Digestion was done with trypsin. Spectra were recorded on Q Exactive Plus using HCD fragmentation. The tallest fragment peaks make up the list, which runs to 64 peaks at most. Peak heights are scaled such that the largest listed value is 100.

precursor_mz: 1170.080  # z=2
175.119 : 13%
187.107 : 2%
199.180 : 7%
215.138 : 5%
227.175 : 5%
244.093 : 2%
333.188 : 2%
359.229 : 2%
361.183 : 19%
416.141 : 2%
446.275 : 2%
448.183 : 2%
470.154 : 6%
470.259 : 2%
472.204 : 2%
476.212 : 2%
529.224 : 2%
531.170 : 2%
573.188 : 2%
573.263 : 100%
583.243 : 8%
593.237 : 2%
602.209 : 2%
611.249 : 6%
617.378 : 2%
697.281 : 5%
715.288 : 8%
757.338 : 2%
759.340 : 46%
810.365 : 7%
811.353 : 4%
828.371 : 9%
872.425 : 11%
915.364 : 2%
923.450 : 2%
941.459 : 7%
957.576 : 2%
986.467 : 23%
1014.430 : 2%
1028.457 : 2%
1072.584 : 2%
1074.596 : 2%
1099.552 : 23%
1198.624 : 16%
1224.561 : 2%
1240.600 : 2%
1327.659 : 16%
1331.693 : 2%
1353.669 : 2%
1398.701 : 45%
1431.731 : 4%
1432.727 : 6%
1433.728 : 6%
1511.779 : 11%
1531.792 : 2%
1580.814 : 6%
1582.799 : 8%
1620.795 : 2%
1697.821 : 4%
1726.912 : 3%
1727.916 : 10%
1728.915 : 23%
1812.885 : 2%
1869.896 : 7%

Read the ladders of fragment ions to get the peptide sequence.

The 2+ precursor ion, m/z 1170.080, has neutral mass 2338.145 Da.

Take water plus a proton (19.018) as the start and read the y series from the C-terminus:
y1 175.119: +156.101 = R
y ion 361.183: +186.064 = a gap (could be W, or A + D, or E + G, in either order)
y ion 476.212: +115.029 = D
y ion 573.263: +97.051 = P
y ion 759.340: +186.077 = W
y ion 872.425: +113.085 = L/I
y ion 986.467: +114.042 = N
y ion 1099.552: +113.085 = L/I
y ion 1198.624: +99.072 = V
y ion 1327.659: +129.035 = E
y ion 1398.701: +71.042 = A
y ion 1511.779: +113.078 = L/I
y ion 1582.799: +71.020 = A
y ion 1697.821: +115.022 = D
The gap from the last y ion to the whole peptide (MH+) is 641.33, which corresponds to an unassigned stretch

Stepping through the b ions from the N-terminus, beginning from a proton (1.007):
b2 227.175: +226.168 = a gap consistent with L/I + L/I
b4 470.259: +243.084 = a gap (could be D + Q, or E + N, or G + W, in either order)
b ion 757.338: +287.079 = an unassigned stretch
b ion 828.371: +71.033 = A
b ion 941.459: +113.088 = L/I
b ion 1240.600: +299.141 = an unassigned stretch
b ion 1353.669: +113.069 = L/I
b ion 1580.814: +227.145 = a gap (could be A + R, or K + V, or L/I + N, or Q + V, in either order)

From b 470.259, y 1697.821 and the neutral mass: 172.08 = a gap (could be A + T, in either order)

Partial sequence: {226.168}{243.084}{172.08}DALAEVLNLWPD{186.064}R. Any L could be I.

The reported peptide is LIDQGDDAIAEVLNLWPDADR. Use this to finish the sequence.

226.168 = LI (calculated 226.168)
243.084 = DQ (calculated 243.086)
172.08 = GD (calculated 172.048)
186.064 = AD (calculated 186.064)
Total: 2338.144 Da calculated, 2338.145 Da from the precursor.

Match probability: 0.99
Identified fragments:
- 175.12: y1
- 199.18: a2
- 227.18: b2
- 244.09: int(DQ)
- 361.18: y3
- 416.14: int(DQGD)
- 470.26: b4
- 476.21: y4
- 573.26: y5
- 757.34: b7
- 759.34: y6
- 810.37: b8-H2O
- 811.35: b8-NH3
- 828.37: b8
- 872.43: y7
- 923.45: b9-H2O
- 941.46: b9
- 986.47: y8
- 1099.55: y9
- 1198.62: y10
- 1240.60: b12
- 1327.66: y11
- 1353.67: b13
- 1398.70: y12
- 1511.78: y13
- 1580.81: b15
- 1582.80: y14
- 1697.82: y15
- 1812.89: y16
- 1869.90: y17